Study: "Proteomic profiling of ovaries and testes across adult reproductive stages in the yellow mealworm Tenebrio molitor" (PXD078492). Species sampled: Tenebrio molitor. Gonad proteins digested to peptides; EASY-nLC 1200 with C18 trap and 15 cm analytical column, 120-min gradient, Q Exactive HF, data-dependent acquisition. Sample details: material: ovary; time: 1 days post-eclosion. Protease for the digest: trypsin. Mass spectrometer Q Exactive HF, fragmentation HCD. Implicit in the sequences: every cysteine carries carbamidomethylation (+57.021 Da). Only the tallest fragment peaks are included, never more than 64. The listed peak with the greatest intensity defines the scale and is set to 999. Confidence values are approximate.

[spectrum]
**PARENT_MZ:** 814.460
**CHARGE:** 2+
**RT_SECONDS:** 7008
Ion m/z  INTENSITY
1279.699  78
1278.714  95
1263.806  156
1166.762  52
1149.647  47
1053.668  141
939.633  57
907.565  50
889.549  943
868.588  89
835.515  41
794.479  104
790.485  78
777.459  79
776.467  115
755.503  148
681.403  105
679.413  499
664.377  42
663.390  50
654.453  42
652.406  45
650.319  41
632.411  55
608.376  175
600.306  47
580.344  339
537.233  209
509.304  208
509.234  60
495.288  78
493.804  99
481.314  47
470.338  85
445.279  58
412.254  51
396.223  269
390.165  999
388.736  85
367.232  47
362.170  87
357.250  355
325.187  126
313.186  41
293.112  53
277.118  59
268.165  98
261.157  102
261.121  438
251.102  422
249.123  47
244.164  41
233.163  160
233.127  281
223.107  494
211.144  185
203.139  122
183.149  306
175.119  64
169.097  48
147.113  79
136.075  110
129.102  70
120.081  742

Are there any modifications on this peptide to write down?
No reportable modification.

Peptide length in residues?
The peptide has 15 residues.

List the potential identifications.
VPAVQLAPIPYEFIA
Confidence: 99%

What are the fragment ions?
120.08 → imm(F)
136.08 → imm(Y)
203.14 → y2
268.17 → b3
313.19 → int QLA
367.23 → b4
390.17 → int PYE
396.22 → int PAVQ
412.25 → int AVQL
495.29 → b5
509.30 → int PAVQL
537.23 → int PYEF
580.34 → int PAVQLA
600.31 → int PIPYE
608.38 → b6
650.32 → int PYEFI
679.41 → b7
776.47 → b8
889.55 → b9
1278.71 → b12
Further peaks fit a co-eluting peptide: SYLPLNAITALLPLK (2+, m/z 814.00): y1 147.11, b2 251.10, y3 357.25, y6 654.45, y7 755.50, y8 868.59, y10 1053.67, y12 1263.81